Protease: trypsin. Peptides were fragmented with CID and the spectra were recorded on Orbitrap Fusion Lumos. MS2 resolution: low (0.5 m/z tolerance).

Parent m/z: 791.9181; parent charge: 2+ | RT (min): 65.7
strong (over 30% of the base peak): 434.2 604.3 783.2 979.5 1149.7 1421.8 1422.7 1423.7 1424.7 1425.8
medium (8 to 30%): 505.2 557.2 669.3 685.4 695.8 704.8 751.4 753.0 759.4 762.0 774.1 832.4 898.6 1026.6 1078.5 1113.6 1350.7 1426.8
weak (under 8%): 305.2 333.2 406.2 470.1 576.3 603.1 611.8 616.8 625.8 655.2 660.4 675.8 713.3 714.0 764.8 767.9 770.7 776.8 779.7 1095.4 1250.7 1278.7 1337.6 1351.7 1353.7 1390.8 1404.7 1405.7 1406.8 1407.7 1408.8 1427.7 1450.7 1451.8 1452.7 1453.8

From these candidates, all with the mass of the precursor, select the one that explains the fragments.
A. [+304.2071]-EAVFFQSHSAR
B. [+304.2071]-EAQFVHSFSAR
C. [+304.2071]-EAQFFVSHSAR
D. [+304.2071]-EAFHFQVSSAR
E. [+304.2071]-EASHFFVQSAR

A

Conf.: confident, 99%
Labelled peaks: 333.2: y3 | 470.1: y4 | 557.2: y5 | 685.4: y6 | 832.4: y7 | 979.5: y8 | 1078.5: y9 | 1149.7: y10 | 434.2: b1 | 505.2: b2 | 604.3: b3 | 751.4: b4 | 898.6: b5 | 1026.6: b6 | 1113.6: b7 | 1250.7: b8 | 1337.6: b9 | 669.3: b9++ | 1408.8: b10 | 704.8: b10++ | 1390.8: b10-H2O | 406.2: a1 | 576.3: a3 | 783.2: precursor-H2O++